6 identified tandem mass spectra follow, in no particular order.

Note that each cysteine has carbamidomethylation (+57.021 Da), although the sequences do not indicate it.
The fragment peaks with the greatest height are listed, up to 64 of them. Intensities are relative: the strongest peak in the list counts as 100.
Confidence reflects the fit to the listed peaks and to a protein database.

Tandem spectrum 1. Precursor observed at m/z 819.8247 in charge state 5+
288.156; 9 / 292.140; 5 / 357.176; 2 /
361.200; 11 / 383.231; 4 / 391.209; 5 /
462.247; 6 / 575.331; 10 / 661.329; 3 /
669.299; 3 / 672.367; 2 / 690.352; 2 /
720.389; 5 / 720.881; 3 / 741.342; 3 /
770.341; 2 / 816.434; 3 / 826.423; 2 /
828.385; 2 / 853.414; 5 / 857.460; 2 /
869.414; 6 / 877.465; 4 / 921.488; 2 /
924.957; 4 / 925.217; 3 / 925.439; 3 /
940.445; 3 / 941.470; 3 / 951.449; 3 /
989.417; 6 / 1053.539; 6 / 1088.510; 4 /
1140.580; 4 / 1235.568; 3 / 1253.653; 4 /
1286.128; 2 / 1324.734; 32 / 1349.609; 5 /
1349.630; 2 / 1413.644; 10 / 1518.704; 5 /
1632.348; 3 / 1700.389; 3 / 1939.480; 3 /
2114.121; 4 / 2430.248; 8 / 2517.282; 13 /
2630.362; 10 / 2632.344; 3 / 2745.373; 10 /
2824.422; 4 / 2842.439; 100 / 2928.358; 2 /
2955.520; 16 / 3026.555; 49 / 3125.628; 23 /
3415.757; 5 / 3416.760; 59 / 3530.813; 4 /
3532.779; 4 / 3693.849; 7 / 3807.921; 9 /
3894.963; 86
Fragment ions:
y6	672.367
y12	1324.734
y13 2+	720.389
y15 2+	826.423
y21	2430.248
y22	2517.282
y23	2630.362
y23 3+	877.465
y24	2745.373
y25	2842.439
y26	2955.520
y27	3026.555
y28	3125.628
y31	3416.760
y34	3807.921
y35	3894.963
b3	288.156
b11	1140.580
b12	1253.653
y25-H2O	2824.422
y31-NH3 2+	1700.389
y35-NH3 2+	1939.480
b4-H2O	383.231
int(PGH)	292.140
int(PGHV)	391.209
int(PGHVA)	462.247
int(PGHVAL)	575.331
Sequence: SLSLYDPGHVALPDLSSQFFLRPDDVGKPRDEVTAPR
Chance of being right: 90%
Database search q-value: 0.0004

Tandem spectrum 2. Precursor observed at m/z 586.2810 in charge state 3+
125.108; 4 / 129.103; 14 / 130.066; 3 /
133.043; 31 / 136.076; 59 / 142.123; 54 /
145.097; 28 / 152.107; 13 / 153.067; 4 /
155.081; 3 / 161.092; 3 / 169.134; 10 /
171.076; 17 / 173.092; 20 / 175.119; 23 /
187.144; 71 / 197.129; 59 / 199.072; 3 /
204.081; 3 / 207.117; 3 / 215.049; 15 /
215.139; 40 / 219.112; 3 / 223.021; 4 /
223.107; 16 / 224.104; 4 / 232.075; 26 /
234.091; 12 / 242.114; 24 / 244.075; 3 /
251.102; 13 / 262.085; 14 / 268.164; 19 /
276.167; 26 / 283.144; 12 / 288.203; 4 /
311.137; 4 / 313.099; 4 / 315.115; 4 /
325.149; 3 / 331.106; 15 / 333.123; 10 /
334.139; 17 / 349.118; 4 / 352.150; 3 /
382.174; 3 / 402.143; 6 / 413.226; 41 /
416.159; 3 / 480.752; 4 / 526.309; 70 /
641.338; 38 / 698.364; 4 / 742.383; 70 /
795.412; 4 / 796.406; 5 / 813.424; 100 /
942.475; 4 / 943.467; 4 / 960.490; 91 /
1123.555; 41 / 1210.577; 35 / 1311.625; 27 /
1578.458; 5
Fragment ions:
y1	175.119
y2	276.167
y3	413.226
y3 2+	207.117
y4	526.309
y5	641.338
y6	742.383
y7	813.424
y8	960.490
y8 2+	480.752
y9	1123.555
y10	1210.577
y11	1311.625
b2	215.139
y7-H2O	795.412
y8-H2O	942.475
y8-NH3	943.467
b2-H2O	197.129
b3-H2O	268.164
a2	187.144
int(TA-CO)	145.097
int(TA-H2O)	155.081
int(TA)	173.092
int(AC-CO)	204.081
int(FA)	219.112
int(SY-CO)	223.107
int(AC)	232.075
int(CT-CO)	234.091
int(CT-H2O)	244.075
int(SY)	251.102
int(CT)	262.085
int(YF-CO)	283.144
int(YF)	311.137
int(TAC-H2O)	315.115
int(CTS-H2O)	331.106
int(TAC)	333.123
int(TSY-H2O)	334.139
int(CTS)	349.118
int(TSY)	352.150
int(YFA)	382.174
imm C(cam)	133.043
imm Y	136.076
Sequence: ITACTSYFATDIHTR
Chance of being right: 99%
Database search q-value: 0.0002
Protein's organism: Verticillium dahliae

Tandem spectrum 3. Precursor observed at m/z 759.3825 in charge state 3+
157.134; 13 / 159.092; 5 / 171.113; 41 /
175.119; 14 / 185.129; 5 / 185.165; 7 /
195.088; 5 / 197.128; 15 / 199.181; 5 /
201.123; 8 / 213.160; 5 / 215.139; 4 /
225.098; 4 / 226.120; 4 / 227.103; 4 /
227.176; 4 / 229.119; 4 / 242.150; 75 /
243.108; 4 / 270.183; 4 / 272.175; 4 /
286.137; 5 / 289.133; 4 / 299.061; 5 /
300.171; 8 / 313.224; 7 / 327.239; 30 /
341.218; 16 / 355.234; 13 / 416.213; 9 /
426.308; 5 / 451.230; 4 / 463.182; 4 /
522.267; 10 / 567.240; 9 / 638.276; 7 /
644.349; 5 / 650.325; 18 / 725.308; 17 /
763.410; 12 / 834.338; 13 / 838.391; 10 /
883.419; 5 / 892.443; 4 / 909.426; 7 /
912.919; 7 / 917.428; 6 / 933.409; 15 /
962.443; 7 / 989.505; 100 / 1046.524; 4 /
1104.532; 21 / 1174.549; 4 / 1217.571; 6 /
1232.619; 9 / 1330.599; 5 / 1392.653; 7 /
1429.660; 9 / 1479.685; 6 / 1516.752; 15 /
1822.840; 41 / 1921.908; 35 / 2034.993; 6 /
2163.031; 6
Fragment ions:
y1	175.119
y3	451.230
y3 2+	226.120
y4	522.267
y5	650.325
y6	763.410
y8	989.505
y9	1104.532
y10	1232.619
y11	1392.653
y12	1479.685
y15 2+	883.419
y16	1822.840
y17	1921.908
y18	2034.993
b2	171.113
b3	242.150
b4	355.234
a4	327.239
int(AI-CO)	157.134
int(AI)	185.129
int(IV-CO)	185.165
int(IV)	213.160
int(PE)	227.103
int(GGQ)	243.108
int(IVG)	270.183
int(CK)	289.133
int(GAIV)	341.218
Sequence: LGAIVGGQTSCKDPEIQAFER
Chance of being right: 99%
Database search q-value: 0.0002

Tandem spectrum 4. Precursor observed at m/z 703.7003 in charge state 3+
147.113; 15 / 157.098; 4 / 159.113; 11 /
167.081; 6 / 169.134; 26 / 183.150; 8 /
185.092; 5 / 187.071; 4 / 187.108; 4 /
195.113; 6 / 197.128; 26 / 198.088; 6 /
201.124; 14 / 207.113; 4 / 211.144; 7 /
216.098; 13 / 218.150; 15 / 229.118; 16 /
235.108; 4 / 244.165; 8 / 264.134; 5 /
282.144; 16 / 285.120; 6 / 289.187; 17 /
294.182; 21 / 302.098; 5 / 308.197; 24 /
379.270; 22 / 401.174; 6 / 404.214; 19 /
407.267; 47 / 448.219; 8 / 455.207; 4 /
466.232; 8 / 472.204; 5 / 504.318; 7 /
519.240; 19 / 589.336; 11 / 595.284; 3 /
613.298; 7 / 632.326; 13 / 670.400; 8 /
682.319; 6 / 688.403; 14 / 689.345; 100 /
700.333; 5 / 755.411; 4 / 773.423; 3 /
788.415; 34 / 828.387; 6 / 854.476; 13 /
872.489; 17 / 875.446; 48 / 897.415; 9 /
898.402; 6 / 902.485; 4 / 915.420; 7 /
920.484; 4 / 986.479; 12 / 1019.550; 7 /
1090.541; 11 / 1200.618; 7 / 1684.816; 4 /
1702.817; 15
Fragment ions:
y1	147.113
y2	218.150
y3	289.187
y4	404.214
y5	519.240
y6	632.326
y7	689.345
y8	788.415
y9	875.446
y11	1090.541
y17	1702.817
b2	197.128
b3	294.182
b4	407.267
b5	504.318
b7	688.403
b9	872.489
b10	1019.550
y2-NH3	201.124
y10-NH3	986.479
y17-H2O	1684.816
b9-H2O	854.476
a2	169.134
a4	379.270
int(VG)	157.098
int(SV-CO)	159.113
int(PS-H2O)	167.081
int(PL-CO)	183.150
int(PS)	185.092
int(DA)	187.071
int(SV)	187.108
int(PP)	195.113
int(SQ-H2O)	198.088
int(SF-CO)	207.113
int(PL)	211.144
int(SQ)	216.098
int(LD)	229.118
int(SF)	235.108
int(PPS-H2O)	264.134
int(PPS)	282.144
int(DDA)	302.098
int(PPL)	308.197
int(PPSPS)	466.232
int(PPLPPS)	589.336
int(PPSPSF)	613.298
Sequence: VPPLPPSPSFSQSVGLDDAAK
Chance of being right: 98%
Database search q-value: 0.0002

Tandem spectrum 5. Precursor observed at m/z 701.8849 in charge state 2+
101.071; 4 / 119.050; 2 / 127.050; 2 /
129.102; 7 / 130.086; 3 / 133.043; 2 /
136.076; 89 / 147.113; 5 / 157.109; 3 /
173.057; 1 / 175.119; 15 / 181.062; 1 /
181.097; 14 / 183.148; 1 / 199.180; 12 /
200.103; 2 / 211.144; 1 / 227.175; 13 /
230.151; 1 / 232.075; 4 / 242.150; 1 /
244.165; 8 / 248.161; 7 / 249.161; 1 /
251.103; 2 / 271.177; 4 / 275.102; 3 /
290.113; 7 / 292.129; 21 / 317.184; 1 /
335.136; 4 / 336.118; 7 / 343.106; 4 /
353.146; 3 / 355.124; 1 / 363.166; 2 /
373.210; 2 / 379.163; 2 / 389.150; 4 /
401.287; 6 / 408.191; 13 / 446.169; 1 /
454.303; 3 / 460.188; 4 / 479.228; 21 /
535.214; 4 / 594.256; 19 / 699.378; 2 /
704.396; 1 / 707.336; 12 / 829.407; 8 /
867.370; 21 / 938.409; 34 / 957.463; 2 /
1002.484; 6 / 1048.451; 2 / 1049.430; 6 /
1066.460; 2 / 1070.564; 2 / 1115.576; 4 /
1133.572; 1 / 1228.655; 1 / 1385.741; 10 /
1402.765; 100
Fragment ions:
y1	175.119
y3	401.287
y6	704.396
y10	1133.572
b6	699.378
b9	1002.484
b10	1115.576
b11	1228.655
y1-H2O	157.109
y2-NH3	271.177
prec	1402.765
Sequence: RIVSNESSEILR
Chance of being right: 90%
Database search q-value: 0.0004
Protein's organism: Verticillium dahliae

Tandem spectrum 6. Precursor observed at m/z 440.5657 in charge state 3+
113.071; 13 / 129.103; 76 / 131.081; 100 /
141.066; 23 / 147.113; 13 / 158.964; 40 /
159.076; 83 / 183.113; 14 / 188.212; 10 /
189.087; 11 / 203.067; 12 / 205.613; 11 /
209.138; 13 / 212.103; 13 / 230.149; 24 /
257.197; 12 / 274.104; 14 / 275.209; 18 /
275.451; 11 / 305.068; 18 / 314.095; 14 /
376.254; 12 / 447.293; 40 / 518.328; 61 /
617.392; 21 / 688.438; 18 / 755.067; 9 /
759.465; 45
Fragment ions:
y1	147.113
y2	275.209
y3	376.254
y4	447.293
y5	518.328
y6	617.392
y7	688.438
y8	759.465
b2	159.076
y1-H2O	129.103
y2-H2O	257.197
b2-H2O	141.066
b3-H2O	212.103
a2	131.081
int(DS)	203.067
int(TK)	230.149
int(SAD)	274.104
Sequence: ASADSEAAVAATKK
Chance of being right: 99%
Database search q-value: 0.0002

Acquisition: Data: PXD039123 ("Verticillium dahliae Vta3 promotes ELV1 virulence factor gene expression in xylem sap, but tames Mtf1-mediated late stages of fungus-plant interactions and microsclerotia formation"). Organism: Verticillium dahliae JR2. Proteins were subjected to digestion with trypsin. Measured on Q Exactive HF. Fragments with a clear isotope pattern were recalculated as singly charged ions.